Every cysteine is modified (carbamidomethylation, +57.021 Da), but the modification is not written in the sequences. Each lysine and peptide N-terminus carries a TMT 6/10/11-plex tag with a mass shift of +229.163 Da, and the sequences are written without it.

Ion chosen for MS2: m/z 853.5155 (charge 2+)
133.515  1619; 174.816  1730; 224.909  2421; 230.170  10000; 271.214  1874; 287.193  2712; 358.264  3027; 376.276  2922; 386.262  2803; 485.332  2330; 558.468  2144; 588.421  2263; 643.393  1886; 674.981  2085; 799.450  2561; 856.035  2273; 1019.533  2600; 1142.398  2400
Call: GVVGEGAYGVVLK (99%)
Modifications: only the fixed ones
Mass error: -0.9 ppm
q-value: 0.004
Protein's organism: Homo sapiens
Observed mass: 1705.016 Da
Cleavage: one end was not made by the enzyme
Order taken from the database: G4-A7, Y8-G9, V11-L12
Fragment assignments: 230.170: intact tag, 287.193: b1, 358.264: a2, 376.276: y1, 386.262: b2, 485.332: b3, 588.421: y3, 799.450: b7, 1019.533: b9

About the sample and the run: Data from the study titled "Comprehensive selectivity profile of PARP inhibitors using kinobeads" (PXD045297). The sample was taken from Homo sapiens. Sample conditions: material: lysate mix of HEK293, K-562, HepG2 cells and placenta; method: kinobeads pull-down, TMT labelled. Proteins were cut into peptides with trypsin.